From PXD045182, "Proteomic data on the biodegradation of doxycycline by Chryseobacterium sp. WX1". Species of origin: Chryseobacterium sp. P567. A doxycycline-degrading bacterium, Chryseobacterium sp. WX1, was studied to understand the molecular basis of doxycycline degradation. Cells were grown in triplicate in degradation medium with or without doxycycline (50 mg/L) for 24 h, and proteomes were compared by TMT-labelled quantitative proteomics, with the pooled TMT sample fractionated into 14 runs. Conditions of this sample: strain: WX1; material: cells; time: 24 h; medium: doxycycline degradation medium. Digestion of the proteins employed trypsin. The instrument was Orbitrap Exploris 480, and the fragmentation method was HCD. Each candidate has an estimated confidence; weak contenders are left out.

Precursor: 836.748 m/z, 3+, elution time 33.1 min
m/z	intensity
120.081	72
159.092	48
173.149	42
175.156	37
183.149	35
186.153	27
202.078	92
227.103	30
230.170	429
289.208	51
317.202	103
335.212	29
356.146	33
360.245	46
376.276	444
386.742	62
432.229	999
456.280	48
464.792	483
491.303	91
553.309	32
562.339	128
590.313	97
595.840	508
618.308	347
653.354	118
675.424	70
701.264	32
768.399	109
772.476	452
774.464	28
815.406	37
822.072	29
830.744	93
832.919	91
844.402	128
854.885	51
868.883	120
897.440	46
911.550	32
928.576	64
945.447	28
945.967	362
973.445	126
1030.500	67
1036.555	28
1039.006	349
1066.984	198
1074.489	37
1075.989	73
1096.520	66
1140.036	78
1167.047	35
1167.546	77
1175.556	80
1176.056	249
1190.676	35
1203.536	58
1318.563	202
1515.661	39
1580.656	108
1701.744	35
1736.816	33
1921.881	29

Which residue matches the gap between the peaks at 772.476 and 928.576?
The distance between the peaks is 156.100, which fits the residue mass of arginine (R), 156.101.

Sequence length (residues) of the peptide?
It has 17 residues.

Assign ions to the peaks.
| m/z | ion |
|---|---|
| 376.276 | y1 |
| 491.303 | y2 |
| 562.339 | y3 |
| 675.424 | y4 |
| 772.476 | y5 |
| 386.742 | y5 2+ |
| 928.576 | y6 |
| 464.792 | y6 2+ |
| 1190.676 | y8 |
| 595.840 | y8 2+ |
| 653.354 | y9 2+ |
| 768.399 | y11 2+ |
| 832.919 | y12 2+ |
| 897.440 | y13 2+ |
| 945.967 | y14 2+ |
| 1039.006 | y15 2+ |
| 1096.520 | y16 2+ |
| 317.202 | b1 |
| 432.229 | b2 |
| 618.308 | b3 |
| 844.402 | b5 |
| 973.445 | b6 |
| 1074.489 | b7 |
| 1203.536 | b8 |
| 1318.563 | b9 |
| 1580.656 | b11 |
| 868.883 | b12 2+ |
| 1066.984 | b16 2+ |
| 911.550 | y6-NH3 |
| 456.280 | y6-NH3 2+ |
| 1030.500 | y15-NH3 2+ |
| 289.208 | a1 |
| 590.313 | a3 |
| 945.447 | a6 |
| 830.744 | p-H2O 3+ |
| 227.103 | int(PE) |
| 356.146 | int(PEE) |
| 701.264 | int(PEETED) |
| 120.081 | imm F |
| 159.092 | imm W |
| 230.170 | cleaved tag |

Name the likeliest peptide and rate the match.
[TMT6plex]-SDWPEETEDFDRPLADK[TMT6plex]
Confidence: almost certain

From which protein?
Phosphohistidine phosphatase (EG352_18910, A0A1Z3W9F7, Chryseobacterium indologenes), residues 12 to 28; the same sequence is also encoded elsewhere (other genes: 5).

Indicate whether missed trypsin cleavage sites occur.
Count: 0.